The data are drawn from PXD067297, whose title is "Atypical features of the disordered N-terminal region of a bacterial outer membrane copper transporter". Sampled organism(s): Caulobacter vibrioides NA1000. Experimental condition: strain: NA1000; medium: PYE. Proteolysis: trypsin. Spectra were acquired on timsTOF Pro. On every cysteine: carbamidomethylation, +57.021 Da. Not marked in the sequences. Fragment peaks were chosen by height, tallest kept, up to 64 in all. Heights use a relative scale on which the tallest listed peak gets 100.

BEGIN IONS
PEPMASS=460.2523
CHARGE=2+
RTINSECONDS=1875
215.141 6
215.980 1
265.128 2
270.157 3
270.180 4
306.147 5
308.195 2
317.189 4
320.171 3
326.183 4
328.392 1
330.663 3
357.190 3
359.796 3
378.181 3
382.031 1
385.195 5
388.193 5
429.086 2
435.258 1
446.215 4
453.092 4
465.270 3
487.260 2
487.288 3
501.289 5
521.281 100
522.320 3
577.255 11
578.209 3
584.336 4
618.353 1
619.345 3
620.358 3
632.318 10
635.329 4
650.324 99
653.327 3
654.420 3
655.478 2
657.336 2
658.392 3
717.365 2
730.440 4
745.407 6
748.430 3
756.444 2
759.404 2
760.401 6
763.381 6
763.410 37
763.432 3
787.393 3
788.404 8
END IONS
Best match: GVLEGFAAR [0.98]
Molecular formula: C41H66N12O12 | Calculated monoisotopic mass: 918.4923 Da | Share of listed intensity explained: 61% | Backbone bonds with an ion: 4 of 8 | Source protein: Transcriptional regulator vanR (vanR, A0A0H3C9V9) | Residues: 86-94 | Neutral mass: 918.490 Da | Stretches of unproven order: G1-V2, G5-F6, A7-R9
Annotated peaks:
317.189: y3+
521.281: y5+
650.324: y6+
763.410: y7+
270.180: b3+
632.318: y6-H2O+